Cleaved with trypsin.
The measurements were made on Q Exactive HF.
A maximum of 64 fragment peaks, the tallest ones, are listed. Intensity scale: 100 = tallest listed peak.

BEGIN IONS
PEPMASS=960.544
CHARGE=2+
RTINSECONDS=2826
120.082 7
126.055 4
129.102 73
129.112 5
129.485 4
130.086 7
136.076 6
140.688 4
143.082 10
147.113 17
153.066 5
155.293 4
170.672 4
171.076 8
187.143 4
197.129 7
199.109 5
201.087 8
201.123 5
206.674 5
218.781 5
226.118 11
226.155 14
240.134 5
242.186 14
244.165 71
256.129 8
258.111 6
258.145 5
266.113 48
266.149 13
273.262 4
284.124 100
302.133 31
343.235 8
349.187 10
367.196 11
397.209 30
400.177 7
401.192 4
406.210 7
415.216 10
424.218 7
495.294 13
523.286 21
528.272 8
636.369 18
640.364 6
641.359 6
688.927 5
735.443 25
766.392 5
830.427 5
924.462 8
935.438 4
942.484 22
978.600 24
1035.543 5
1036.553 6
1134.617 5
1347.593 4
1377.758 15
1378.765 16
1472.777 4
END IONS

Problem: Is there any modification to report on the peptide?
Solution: Yes. Modification entry: acetylation on the N-terminus.

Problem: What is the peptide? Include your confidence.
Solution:
  [+42.0106]-ASTLKPSSQPPATGVIVPK: 99%

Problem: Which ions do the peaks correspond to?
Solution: y1-H2O (129.102), y1-NH3 (130.086), y1 (147.113), VP internal (197.129), b2 (201.087), QP internal (226.118), y2-H2O (226.155), TGV-H2O internal (240.134), LK internal (242.186), y2 (244.165), TGV internal (258.145), PPA internal (266.149), b3-H2O (284.124), b3 (302.133), y3 (343.235), PPAT internal (367.196), b4-H2O (397.209), b4 (415.216), PPATG internal (424.218), PPATGV internal (523.286), b6 (640.364), b9-H2O (924.462), b9 (942.484), y10 (978.600), y14 (1377.758), y14+i (1378.765)

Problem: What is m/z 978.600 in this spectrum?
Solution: The ion y10 accounts for m/z 978.600: the last 10 residues (PPATGVIVPK), charge 1+.

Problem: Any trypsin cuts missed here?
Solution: Zero missed sites.